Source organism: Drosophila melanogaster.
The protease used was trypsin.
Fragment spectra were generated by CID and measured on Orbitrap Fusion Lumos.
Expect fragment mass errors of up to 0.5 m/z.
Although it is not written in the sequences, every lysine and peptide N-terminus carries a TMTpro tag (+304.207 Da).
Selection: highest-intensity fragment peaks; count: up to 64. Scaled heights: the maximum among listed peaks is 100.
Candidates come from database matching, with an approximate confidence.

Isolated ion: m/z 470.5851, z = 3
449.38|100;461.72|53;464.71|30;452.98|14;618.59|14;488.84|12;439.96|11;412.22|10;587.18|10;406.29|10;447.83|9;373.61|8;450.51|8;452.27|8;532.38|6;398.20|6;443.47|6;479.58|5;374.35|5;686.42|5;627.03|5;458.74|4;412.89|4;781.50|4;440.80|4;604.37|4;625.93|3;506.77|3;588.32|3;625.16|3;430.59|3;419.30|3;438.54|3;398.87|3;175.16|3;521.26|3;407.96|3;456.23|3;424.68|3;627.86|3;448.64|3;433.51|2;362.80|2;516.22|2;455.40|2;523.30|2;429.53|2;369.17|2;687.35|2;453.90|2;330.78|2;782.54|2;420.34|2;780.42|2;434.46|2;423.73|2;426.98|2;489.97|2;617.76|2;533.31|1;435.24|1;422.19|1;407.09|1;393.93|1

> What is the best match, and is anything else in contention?
NLPGHAM[Oxidation]GHR [0.99]

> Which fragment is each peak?
175.16 y1
362.80 y6^2
369.17 y3
412.22 b5^2
419.30 b1
439.96 y8^2
447.83 b6^2
464.71 precursor-H2O^3
516.22 y4
521.26 b7^2
532.38 b2
533.31 b2+i
587.18 y5
588.32 y5+i
618.59 b9^2
686.42 b4
687.35 b4+i
781.50 y7
782.54 y7+i

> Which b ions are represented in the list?
b1, b2, b4, b5, b6, b7 and b9.

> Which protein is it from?
Large ribosomal subunit protein eL33 (RpL35A, Q9VNB9), residues 138 to 147.